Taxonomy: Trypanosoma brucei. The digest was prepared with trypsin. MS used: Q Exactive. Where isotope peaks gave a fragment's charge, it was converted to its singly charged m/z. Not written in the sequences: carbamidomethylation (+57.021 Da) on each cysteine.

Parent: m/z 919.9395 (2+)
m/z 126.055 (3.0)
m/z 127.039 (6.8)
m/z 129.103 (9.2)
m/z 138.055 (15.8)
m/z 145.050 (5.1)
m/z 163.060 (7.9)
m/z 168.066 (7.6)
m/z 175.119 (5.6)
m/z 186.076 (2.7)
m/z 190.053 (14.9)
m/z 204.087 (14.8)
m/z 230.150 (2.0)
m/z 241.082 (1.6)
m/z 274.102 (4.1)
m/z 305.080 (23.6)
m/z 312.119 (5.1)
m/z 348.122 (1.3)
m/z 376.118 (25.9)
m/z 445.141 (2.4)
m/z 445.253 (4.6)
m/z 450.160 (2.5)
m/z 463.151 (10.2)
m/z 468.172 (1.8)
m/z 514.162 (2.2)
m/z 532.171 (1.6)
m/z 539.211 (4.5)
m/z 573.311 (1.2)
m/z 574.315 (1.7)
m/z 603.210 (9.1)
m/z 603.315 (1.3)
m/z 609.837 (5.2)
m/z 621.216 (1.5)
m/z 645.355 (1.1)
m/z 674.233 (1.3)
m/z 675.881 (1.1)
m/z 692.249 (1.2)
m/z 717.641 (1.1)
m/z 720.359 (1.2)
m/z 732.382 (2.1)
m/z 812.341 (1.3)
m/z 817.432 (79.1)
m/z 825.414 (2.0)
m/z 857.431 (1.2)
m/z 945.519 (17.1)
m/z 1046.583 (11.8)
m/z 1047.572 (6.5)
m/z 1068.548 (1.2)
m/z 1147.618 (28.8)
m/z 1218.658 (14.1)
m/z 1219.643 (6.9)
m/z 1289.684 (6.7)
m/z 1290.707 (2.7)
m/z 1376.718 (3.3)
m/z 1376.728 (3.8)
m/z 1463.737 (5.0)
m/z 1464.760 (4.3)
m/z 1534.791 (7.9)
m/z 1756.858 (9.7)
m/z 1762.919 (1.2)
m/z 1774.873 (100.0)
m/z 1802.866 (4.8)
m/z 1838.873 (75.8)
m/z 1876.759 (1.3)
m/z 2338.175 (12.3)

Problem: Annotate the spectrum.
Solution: 175.119 [y1 +R], 445.253 [y4 +GNV], 573.311 [y5 +Q], 817.432 [y7 +PF], 945.519 [y8 +K], 1046.583 [y9 +T], 1147.618 [y10 +T], 574.315 [y10²⁺], 1218.658 [y11 +A], 609.837 [y11²⁺], 1289.684 [y12 +A], 645.355 [y12²⁺], 1376.728 [y13 +S], 1463.737 [y14 +S], 732.382 [y14²⁺], 1534.791 [y15 +A], 825.414 [y16²⁺ +D], 190.053 [b1 +(ac)-M(ox)], 305.080 [b2 +D], 376.118 [b3 +A], 463.151 [b4 +S], 621.216 [b6 +SA], 692.249 [b7 +A], 241.082 [b2-CH4SO], 312.119 [b3-CH4SO], 445.141 [b4-H2O], 532.171 [b5-H2O], 603.210 [b6-H2O], 674.233 [b7-H2O], 348.122 [a3], 1838.873 [p], 230.150 [internal-TK], 274.102 [internal-DAS]

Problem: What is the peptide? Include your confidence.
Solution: (ac)-M(ox)DASSAATTKPFQGNVR, probability 0.99

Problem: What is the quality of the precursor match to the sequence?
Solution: Taking 919.9387 as the calculated m/z, the error equals +0.9 ppm.

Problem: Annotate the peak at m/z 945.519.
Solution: m/z 945.519 represents y8, namely the last 8 residues (KPFQGNVR), charge 1+.